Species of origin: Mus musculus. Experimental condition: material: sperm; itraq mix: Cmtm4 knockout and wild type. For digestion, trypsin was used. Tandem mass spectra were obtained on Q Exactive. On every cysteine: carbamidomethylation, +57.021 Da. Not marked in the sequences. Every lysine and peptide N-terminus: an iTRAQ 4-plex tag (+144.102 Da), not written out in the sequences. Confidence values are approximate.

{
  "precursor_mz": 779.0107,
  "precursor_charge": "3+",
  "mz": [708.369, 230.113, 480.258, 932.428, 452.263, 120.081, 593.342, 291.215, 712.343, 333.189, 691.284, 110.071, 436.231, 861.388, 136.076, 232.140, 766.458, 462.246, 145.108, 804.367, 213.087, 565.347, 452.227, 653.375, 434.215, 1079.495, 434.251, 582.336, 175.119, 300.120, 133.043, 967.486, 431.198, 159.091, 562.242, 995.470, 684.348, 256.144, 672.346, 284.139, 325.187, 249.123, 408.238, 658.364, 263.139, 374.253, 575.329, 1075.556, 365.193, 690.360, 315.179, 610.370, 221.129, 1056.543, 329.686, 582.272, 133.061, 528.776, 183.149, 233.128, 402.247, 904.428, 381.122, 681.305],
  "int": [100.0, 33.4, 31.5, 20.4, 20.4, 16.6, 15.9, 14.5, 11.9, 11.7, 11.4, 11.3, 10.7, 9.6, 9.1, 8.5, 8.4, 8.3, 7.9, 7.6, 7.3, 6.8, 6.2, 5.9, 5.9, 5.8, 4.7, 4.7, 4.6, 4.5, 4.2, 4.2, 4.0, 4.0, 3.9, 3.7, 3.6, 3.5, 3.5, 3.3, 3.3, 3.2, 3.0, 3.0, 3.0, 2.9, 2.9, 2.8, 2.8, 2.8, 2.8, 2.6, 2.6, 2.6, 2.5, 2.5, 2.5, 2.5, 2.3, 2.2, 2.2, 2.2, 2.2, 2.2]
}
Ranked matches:
1) QCEELGAFTESMVVYGCPN (0.90)
Matched intensity: 27%
Bond coverage: 8 of 18
Taxon: Mus musculus
Precursor neutral mass: 2334.010 Da
Order not shown by the fragments: Q1-E3, T9-C17
Peaks accounted for: 230.113 = y2 | 932.428 = b7 | 120.081 = F immonium | 691.284 = b4 | 861.388 = b6 | 136.076 = Y immonium | 145.108 = cleaved tag | 804.367 = b5 | 213.087 = y2-NH3 | 1079.495 = b8 | 133.043 = C(cam) immonium | 562.242 = b3 | 133.061 = y1 | 904.428 = a7 | 381.122 = YGC internal